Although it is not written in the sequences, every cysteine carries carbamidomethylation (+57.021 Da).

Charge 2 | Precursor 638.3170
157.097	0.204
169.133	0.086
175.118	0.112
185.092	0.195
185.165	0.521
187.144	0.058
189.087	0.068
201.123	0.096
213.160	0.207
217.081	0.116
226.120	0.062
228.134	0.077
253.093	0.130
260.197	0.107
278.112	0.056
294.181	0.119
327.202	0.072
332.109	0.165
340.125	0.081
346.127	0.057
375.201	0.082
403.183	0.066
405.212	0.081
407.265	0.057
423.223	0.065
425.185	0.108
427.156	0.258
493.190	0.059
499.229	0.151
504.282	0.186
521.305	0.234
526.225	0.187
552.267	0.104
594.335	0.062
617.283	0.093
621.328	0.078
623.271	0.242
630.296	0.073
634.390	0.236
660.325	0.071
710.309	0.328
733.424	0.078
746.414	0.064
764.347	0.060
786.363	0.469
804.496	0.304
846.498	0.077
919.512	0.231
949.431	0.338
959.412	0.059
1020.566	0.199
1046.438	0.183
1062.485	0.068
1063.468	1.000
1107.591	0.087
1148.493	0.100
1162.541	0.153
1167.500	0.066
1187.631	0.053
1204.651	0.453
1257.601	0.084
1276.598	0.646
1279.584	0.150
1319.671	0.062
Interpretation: LVNYFSEEFK [99%]
Molecular formula: C61H86N12O18
Calculated monoisotopic mass: 1274.6183 Da
Error: +0.9 ppm
Intensity explained: 33%
Cleavages seen: 7 of 9
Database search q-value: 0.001
Protein: Heat shock protein 70 (g.25012, A0A1B6FZV4)
Fragment matches:
a2	185.165
b2	213.160
y2	294.181
b3	327.202
internal SEE	346.127
y3-H2O	405.212
y3	423.223
internal FSEE	493.190
y4	552.267
y6	786.363
y7	949.431
y8-NH3	1046.438
y8	1063.468
y9	1162.541

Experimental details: Conditions of this sample: organism: Cuerna striata; material: spermatostyles (pooled from several males); extract: SDS-PAGE gel slice, in-gel tryptic digest; fraction: gel slice 3. Enzyme: trypsin. Instrument for these spectra: Orbitrap Fusion Lumos.